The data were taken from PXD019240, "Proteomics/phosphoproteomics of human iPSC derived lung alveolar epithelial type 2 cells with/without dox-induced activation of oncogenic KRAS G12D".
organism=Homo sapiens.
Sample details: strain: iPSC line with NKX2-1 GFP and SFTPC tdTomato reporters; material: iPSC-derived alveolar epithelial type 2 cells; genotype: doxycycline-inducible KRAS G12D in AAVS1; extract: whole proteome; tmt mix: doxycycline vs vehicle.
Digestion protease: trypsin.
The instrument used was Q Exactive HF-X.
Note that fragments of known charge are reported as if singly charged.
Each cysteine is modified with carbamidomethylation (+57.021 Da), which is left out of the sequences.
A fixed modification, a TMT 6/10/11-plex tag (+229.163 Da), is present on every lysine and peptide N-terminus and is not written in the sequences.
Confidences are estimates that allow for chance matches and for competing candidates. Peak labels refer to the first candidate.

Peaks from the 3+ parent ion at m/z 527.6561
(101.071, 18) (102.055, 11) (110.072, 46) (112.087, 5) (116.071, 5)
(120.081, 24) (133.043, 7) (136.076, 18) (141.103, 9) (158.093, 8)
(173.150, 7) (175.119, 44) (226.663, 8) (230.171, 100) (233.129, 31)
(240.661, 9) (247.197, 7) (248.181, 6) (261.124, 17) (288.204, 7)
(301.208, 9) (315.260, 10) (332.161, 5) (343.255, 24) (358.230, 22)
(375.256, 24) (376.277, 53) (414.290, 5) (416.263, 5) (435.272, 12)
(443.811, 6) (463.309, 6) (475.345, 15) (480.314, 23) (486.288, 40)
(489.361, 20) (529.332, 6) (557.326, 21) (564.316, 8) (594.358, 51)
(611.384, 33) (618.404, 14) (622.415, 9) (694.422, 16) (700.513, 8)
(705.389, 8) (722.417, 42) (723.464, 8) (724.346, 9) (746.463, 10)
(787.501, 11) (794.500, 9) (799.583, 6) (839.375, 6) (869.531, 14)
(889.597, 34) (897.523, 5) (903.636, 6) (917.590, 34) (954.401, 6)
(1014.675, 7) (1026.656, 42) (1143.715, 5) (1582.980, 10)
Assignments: 376.277: y1+, 489.361: y2+, 618.404: y3+, 746.463: y4+, 343.255: b1+, 480.314: b2+, 240.661: b2++, 594.358: b3+, 722.417: b4+, 705.389: b4-NH3+, 315.260: a1+, 694.422: a4+, 101.071: Q immonium, 102.055: E immonium, 110.072: H immonium, 230.171: intact tag
Sequences that fit:
1. LHNQLQELK: confident
Mods: only the fixed ones; Mass error: +0.8 ppm; Cleavages seen: 8 of 8; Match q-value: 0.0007; Source protein: Kinesin-like protein KIFC1 (KIFC1, Q9BW19); Location: 300-308; Species: Homo sapiens; Precursor neutral mass: 1579.946 Da